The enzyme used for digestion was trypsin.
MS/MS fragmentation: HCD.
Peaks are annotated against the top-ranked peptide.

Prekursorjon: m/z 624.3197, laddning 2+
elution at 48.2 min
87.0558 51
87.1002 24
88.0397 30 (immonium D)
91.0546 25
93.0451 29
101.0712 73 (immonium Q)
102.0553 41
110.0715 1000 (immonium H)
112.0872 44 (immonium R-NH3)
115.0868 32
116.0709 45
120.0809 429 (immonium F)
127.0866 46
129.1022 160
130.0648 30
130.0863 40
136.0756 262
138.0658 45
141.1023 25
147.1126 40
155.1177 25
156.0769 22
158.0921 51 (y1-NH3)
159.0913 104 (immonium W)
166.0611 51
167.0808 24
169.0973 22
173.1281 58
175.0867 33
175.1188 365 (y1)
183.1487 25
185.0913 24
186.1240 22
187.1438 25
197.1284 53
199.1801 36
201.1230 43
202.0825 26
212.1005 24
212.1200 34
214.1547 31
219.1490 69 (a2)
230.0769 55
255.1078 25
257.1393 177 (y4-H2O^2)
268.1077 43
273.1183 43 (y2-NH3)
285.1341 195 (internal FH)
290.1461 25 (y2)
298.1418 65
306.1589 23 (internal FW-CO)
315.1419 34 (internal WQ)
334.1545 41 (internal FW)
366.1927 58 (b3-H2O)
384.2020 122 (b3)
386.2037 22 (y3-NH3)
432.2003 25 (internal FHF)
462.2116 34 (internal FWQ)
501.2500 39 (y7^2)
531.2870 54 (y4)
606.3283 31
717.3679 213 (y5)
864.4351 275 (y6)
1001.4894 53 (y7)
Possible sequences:
1. VFHFWQIDR [confident]
Monoisotopic mass: 1246.6247 Da
Precursor mass error: +0.1 ppm
Matched intensity: 68%
Bonds covered: 6 of 8
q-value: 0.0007
Order taken from the database: V1-F2, Q6-I7